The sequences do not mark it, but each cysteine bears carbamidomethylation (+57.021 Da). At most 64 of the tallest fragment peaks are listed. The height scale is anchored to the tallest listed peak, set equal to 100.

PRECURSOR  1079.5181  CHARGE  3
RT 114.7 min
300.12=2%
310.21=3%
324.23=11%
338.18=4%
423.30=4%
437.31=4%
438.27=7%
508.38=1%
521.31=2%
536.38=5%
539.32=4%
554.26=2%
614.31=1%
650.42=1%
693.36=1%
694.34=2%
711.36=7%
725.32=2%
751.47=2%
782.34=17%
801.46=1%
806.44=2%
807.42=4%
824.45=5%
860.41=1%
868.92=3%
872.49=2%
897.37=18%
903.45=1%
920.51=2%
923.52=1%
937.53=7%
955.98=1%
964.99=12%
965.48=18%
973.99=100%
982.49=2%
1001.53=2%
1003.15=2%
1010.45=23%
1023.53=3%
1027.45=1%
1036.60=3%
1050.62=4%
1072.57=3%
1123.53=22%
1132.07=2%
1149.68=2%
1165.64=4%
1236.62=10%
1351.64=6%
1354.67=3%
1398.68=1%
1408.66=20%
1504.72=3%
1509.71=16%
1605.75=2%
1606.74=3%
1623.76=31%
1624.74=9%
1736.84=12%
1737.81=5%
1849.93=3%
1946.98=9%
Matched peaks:
y26(2+) 1354.67
y11 1072.57
y29(3+) 1003.15
internal PDS 300.12
y22(2+) 1132.07
y10 1001.53
y20(2+) 982.49
y9 872.49
y8 801.46
Peptide candidates:
#1 SAAPDSPGYQWLSDGSGVFEIAEASGVRPGTK, probability 0.60
Neutral mass: 3235.532 Da
Another precursor seems to contribute: LVPLLNTGDIIIDGGNSEYR (2+, m/z 1080.07): b3 310.21, y2 338.18, b4 423.30, b5 536.38, y4 554.26, b6 650.42, y6 725.32, b7 751.47, y7 782.34, y8 897.37, b9 923.52, y9 1010.45, b10 1036.60, y10 1123.53, b11 1149.68, y11 1236.62, y12 1351.64, y13 1408.66, y14 1509.71, y15 1623.76, y16 1736.84, y17 1849.93, y18 1946.98

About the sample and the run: Biological source: Cricetulus griseus. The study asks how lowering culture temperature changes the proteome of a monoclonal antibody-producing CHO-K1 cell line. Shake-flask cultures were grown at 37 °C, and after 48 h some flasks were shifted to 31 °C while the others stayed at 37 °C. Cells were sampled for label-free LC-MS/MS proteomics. Cells were lysed in RIPA buffer with sonication, then digested with trypsin by semi-automated SP3. Peptides were separated by nano C18 reversed-phase LC with a 150 min gradient and analysed by Orbitrap DDA (top 20 HCD) in positive mode. The sample: strain: CHO-K1 (monoclonal antibody producing); material: cells; medium: SFM-II; treatment: temperature shift to 31 °C. Cleavage enzyme: trypsin. Instrument used: Orbitrap Eclipse. Fragmentation used: HCD.